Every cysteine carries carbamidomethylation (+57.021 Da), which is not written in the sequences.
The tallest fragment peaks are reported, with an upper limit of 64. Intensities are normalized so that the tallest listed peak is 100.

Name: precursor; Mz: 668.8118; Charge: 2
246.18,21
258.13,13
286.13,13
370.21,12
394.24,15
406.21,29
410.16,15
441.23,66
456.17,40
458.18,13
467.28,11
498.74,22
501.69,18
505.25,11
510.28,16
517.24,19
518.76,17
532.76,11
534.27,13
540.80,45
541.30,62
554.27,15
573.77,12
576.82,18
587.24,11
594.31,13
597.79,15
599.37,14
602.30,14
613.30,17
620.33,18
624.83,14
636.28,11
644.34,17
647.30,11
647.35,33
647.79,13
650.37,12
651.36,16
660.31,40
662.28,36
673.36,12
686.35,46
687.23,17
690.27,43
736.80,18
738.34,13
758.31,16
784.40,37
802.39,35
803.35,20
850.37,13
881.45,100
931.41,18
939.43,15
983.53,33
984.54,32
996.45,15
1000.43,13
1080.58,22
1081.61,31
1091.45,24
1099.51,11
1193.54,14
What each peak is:
- y2, 246.18
- y3, 406.21
- y7^2+, 441.23
- b4, 456.17
- y8^2+, 498.74
- y4-NH3, 517.24
- y4, 534.27
- y9-NH3^2+, 554.27
- b10-NH3^2+, 587.24
- y10^2+, 613.30
- int(PHLQC), 636.28
- y5, 647.35
- p-NH3^2+, 660.31
- a6, 662.28
- b6, 690.27
- y6, 784.40
- b7, 803.35
- y7, 881.45
- b8, 931.41
- b9, 1091.45
Peptide candidates:
* (-18.01)-ETQDPHLQCVK (confidence 0.85)
Modified residues: cyclisation to pyroglutamate on the N-terminus; Share of listed intensity explained: 43%; Bonds covered: 8 of 10; Neutral mass: 1335.609 Da

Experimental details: Sample conditions: organism: Macaca fascicularis; material: sperm. Protease used: trypsin. The instrument in this experiment was timsTOF Pro.